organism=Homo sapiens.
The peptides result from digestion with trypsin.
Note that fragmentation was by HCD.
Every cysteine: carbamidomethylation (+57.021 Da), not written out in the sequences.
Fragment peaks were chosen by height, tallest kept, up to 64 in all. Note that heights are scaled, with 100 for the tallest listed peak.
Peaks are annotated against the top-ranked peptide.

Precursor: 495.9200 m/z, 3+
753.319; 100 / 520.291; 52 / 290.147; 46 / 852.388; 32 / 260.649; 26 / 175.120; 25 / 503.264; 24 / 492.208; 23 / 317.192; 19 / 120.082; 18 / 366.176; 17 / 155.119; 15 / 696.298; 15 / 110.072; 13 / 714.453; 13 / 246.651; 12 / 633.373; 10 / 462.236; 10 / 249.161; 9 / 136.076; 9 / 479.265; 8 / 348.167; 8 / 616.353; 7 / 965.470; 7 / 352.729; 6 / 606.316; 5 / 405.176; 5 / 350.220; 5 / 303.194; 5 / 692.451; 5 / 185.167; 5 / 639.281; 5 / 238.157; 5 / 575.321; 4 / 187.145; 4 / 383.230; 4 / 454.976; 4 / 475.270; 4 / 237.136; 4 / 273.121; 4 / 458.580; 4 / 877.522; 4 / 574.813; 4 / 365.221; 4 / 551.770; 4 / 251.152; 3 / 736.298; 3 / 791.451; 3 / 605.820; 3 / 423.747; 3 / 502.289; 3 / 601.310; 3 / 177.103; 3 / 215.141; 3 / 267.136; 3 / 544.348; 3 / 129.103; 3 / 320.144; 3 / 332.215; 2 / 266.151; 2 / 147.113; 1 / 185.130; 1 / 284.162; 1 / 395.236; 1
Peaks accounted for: 110.072 = immonium H, 120.082 = immonium F, 175.120 = y1, 237.136 = internal VH, 251.152 = internal HL, 267.136 = b2-H2O, 273.121 = y2-NH3, 290.147 = y2, 320.144 = y5 2+, 350.220 = internal VHL, 405.176 = y3, 479.265 = internal EVHL, 492.208 = y4, 503.264 = b4-H2O, 551.770 = y10 2+, 601.310 = y11 2+, 616.353 = b5-H2O, 639.281 = y5, 696.298 = y6, 736.298 = y7-NH3, 753.319 = y7, 852.388 = y8, 965.470 = y9
Assignment: (ac)-LEVHLVGGFSDDR - 0.99
Modified residues: acetylation on the N-terminus; Molecular formula: C65H100N18O22; Calculated monoisotopic mass: 1484.7260 Da; Protein: Protein N-terminal asparagine amidohydrolase (NTAN1, Q96AB6); Protein positions: 121-133; Precursor neutral mass: 1484.738 Da; Residues the ladder does not order: L1-E2